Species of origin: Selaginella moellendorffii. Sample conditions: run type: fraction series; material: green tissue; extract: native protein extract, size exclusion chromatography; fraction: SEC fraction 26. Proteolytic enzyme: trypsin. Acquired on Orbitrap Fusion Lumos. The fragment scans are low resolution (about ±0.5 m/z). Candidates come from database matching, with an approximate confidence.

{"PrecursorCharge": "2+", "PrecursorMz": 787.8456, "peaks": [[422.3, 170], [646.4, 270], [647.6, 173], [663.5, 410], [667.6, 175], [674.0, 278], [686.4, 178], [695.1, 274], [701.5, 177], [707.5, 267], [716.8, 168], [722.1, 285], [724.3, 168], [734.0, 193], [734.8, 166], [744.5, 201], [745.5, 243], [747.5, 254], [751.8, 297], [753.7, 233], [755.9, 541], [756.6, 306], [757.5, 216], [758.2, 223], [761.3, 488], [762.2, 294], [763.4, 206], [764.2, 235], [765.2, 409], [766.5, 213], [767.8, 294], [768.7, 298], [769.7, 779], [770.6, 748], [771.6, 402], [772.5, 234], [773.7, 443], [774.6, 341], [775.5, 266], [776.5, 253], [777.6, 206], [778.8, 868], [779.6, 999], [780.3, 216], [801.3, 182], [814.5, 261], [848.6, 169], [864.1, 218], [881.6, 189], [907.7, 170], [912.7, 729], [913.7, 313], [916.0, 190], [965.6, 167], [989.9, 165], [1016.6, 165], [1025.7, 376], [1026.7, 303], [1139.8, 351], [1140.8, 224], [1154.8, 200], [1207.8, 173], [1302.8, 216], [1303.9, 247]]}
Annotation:
| m/z | ion |
|---|---|
| 422.3 | y4 |
| 646.4 | b6-17 |
| 663.5 | b6 |
| 744.5 | y13^2 |
| 907.7 | b8 |
| 912.7 | y8 |
| 913.7 | y8 iso1 |
| 1025.7 | y9 |
| 1026.7 | y9 iso1 |
| 1139.8 | y10 |
| 1140.8 | y10 iso1 |
| 1207.8 | b11-17 |
| 1302.8 | y11 |
Possible sequences: {"SGQYNLDEM(+15.99)VAM(+15.99)GK": "99%"}
Modifications: oxidation on M9 and oxidation on M12
Share of listed intensity explained: 20%
Cleavages seen: 7 of 13
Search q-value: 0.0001
Species: Selaginella moellendorffii
Observed mass: 1573.677 Da
Residues whose order the peaks leave open: G2-Q3, D7-E8, M9-V10, A11-K14